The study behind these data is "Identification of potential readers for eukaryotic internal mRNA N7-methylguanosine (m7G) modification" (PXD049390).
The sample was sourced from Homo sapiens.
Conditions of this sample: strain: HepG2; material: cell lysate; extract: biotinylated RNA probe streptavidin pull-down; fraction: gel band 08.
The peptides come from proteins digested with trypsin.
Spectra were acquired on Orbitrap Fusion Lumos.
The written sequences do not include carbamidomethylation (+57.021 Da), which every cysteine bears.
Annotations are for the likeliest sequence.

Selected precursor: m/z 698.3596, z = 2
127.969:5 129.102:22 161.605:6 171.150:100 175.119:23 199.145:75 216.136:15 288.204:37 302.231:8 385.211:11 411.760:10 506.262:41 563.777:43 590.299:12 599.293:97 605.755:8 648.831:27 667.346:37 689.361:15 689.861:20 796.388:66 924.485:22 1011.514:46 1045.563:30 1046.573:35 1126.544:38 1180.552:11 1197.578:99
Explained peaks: 171.150 is a2 | 175.119 is y1 | 199.145 is b2 | 216.136 is int(SK) | 288.204 is y2 | 385.211 is b4 | 506.262 is y8^2+ | 563.777 is y9^2+ | 599.293 is y10^2+ | 648.831 is y11^2+ | 667.346 is y5 | 689.361 is p-H2O^2+ | 689.861 is p-H2O^2+ M+1 | 796.388 is y6 | 924.485 is y7 | 1011.514 is y8 | 1126.544 is y9 | 1180.552 is y10-NH3 | 1197.578 is y10
Best match: VVAN(deam)SKESYELR, probability 0.99
Mods: deamidation on N4
Formula: C60H98N16O22
Mass error: +0.3 ppm
Backbone bonds with an ion: 9 of 11
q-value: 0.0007
Protein: Large ribosomal subunit protein eL22 (RPL22, P35268)
Location: 102-113
Taxon: Homo sapiens
Neutral mass: 1394.705 Da
Order not shown by the fragments: S8-E10